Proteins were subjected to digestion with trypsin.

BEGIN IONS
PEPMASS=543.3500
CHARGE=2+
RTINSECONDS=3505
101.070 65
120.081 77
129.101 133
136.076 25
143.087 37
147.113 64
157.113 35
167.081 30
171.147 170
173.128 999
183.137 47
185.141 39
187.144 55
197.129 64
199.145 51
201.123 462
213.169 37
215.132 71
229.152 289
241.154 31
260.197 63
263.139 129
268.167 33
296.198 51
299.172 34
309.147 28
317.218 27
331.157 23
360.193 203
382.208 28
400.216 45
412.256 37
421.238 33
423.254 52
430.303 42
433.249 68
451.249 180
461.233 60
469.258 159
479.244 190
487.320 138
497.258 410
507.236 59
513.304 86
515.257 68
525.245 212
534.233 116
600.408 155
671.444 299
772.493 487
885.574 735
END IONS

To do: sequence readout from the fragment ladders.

Since the precursor at m/z 543.3500 has charge 2+, its neutral mass is 1084.685 Da.

y series from the C-terminal end, starting value H2O + H+ (19.018):
y1 147.113: +128.095 = K
y2 260.197: +113.084 = L/I
y4 430.303: +170.106 = perhaps A + V, or G + L/I (order unknown)
y5 487.320: +57.017 = G
y6 600.408: +113.088 = L/I
y7 671.444: +71.036 = A
y8 772.493: +101.049 = T
y9 885.574: +113.081 = L/I
Intact peptide (MH+) less the final y ion: 200.12 = perhaps L/I + S, or T + V (order unknown)

The steps fix <gap 200.12>LTALG<gap 170.106>LK, where a mass stands for residues that they leave open. I and L are not distinguished.

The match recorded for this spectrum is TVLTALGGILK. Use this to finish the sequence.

200.12 = TV (calculated 200.116)
170.106 = GI (calculated 170.106)
The whole peptide comes to 1084.686 Da, against 1084.685 measured.

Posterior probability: 99%
Peak annotations:
ion	m/z
a2	173.128
y9	885.574
y8	772.493
b2	201.123
y7	671.444
y6	600.408
y5	487.320
y1-H2O	129.101
y1	147.113
y2	260.197
b3-H2O	296.198
y4	430.303
internal-ALGG	299.172